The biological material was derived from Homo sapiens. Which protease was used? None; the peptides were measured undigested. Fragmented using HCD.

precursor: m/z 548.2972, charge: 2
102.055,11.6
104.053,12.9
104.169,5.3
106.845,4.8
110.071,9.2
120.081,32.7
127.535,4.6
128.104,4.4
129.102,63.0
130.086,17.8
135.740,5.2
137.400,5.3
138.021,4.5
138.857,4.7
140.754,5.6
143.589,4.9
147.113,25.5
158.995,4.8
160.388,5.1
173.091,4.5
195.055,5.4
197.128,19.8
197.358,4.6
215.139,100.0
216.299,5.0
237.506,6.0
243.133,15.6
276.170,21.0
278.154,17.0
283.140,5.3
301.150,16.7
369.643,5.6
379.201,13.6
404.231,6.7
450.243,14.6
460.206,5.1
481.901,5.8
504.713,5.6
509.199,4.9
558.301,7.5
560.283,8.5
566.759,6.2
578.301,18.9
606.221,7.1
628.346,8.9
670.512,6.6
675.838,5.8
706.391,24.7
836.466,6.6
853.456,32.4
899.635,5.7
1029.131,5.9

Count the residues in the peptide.
9 residues.

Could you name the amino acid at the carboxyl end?
Lysine, K.

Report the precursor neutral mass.
Take the m/z, subtract 1.00728, multiply what remains by 2, and you get 1094.580 Da.

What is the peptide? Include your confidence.
EIFKQATMK
Reliability: 0.99
Lower-ranked matches: -

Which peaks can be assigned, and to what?
102.055 = a1; 104.053 = imm(M); 120.081 = imm(F); 129.102 = y1-H2O; 130.086 = y1-NH3; 147.113 = y1; 173.091 = internal AT; 215.139 = a2; 243.133 = b2; 276.170 = internal FK; 278.154 = y2; 283.140 = internal QAT-H2O; 301.150 = internal QAT; 379.201 = y3; 404.231 = internal FKQ; 450.243 = y4; 560.283 = y5-H2O; 578.301 = y5; 628.346 = b5-H2O; 706.391 = y6; 853.456 = y7

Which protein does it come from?
Kynureninase (KYNU, Q16719), residues 347 to 355.

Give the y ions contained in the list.
y1, y2, y3, y4, y5, y6 and y7.

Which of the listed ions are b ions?
b2.

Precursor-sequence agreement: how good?
Theoretical m/z = 548.2970, thus error = +0.4 ppm.